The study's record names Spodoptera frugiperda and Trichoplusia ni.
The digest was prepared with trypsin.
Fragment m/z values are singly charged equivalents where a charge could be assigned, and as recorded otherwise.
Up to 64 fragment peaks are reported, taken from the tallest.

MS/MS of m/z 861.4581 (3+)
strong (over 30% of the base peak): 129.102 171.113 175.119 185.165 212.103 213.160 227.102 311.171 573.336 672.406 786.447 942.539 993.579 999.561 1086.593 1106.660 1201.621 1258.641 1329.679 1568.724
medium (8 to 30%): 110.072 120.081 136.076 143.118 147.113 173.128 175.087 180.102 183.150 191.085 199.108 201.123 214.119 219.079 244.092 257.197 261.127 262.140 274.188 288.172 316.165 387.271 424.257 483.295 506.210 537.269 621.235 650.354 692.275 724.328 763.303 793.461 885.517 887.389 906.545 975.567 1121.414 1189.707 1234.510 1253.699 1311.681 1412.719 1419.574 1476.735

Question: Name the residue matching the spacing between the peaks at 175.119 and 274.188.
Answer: A gap of 99.069 fits valine (V), residue mass 99.068.

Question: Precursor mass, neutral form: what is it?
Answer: 2581.352 Da, where the mass equals 3 times (m/z − 1.00728).

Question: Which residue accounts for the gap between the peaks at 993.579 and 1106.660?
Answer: Between the peaks lies a gap of 113.081, matching leucine or isoleucine (L/I), for which the residue mass is 113.084.

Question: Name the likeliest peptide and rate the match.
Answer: KKPEPNVLSLM[Oxidation]AGDSGGVNVGELVR
Match confidence: secure

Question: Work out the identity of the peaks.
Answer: 129.102 (b_2++), 173.128 (int(LS-CO)), 175.119 (y_1), 185.165 (int(VL-CO)), 191.085 (int(M[Oxidation]A-CO)), 199.108 (int(PE-CO)), 201.123 (int(LS)), 212.103 (int(PN)), 213.160 (int(VL)), 214.119 (int(NV)), 219.079 (int(M[Oxidation]A)), 227.102 (int(PE)), 244.092 (int(AGD)), 257.197 (b_2), 261.127 (int(LM[Oxidation])), 274.188 (y_2), 311.171 (int(PNV)), 387.271 (y_3), 424.257 (int(PNVL)), 483.295 (b_4), 537.269 (int(PEPNV)), 573.336 (y_5), 650.354 (int(PEPNVL)), 672.406 (y_6), 786.447 (y_7), 793.461 (b_7), 885.517 (y_8), 906.545 (b_8), 942.539 (y_9), 975.567 (b_9-H2O), 993.579 (b_9), 999.561 (y_10), 1086.593 (y_11), 1106.660 (b_10), 1201.621 (y_12), 1253.699 (b_11), 1258.641 (y_13), 1329.679 (y_14), 1412.719 (y_15-CH4SO)

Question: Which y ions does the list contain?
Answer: y1, y2, y3, y5, y6, y7, y8, y9, y10, y11, y12, y13 and y14.